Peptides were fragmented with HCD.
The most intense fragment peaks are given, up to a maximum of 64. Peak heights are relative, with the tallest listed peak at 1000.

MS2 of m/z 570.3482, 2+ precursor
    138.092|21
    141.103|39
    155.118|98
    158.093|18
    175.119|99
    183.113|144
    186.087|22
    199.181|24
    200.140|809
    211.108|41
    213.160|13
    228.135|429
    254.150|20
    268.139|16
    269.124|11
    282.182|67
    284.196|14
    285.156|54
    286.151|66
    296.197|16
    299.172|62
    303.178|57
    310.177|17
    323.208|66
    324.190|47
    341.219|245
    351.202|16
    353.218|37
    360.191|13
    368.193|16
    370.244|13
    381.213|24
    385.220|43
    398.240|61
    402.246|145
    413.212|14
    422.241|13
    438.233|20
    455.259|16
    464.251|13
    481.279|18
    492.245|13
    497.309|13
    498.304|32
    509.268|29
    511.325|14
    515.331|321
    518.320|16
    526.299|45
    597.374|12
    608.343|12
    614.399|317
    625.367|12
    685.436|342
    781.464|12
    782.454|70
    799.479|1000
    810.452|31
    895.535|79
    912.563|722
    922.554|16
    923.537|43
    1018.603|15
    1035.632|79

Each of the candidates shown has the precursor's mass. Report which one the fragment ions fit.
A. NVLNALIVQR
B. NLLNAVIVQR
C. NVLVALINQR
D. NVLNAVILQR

B, namely NLLNAVIVQR. The b and y ion matches total 5 for A, 13 for B, 3 for C and 2 for D.

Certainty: confident, 99%
Ions assigned: y1 (175.119) | y2 (303.178) | y3 (402.246) | y4 (515.331) | y5 (614.399) | y6 (685.436) | y7 (799.479) | y8 (912.563) | b2 (228.135) | b3 (341.219) | b4 (455.259) | b5 (526.299) | b6 (625.367) | y1-17 (158.093) | y2-17 (286.151) | y3-17 (385.220) | y4-17 (498.304) | y5-17 (597.374) | y7-17 (782.454) | y8-17 (895.535) | b2-17 (211.108) | b3-18 (323.208) | b3-17 (324.190) | b4-17 (438.233) | b5-17 (509.268) | b6-17 (608.343) | a2 (200.140) | internal-NA (186.087) | internal-VI (213.160) | internal-AVI (284.196) | internal-NAV (285.156) | internal-LNA (299.172) | internal-LNAV (398.240)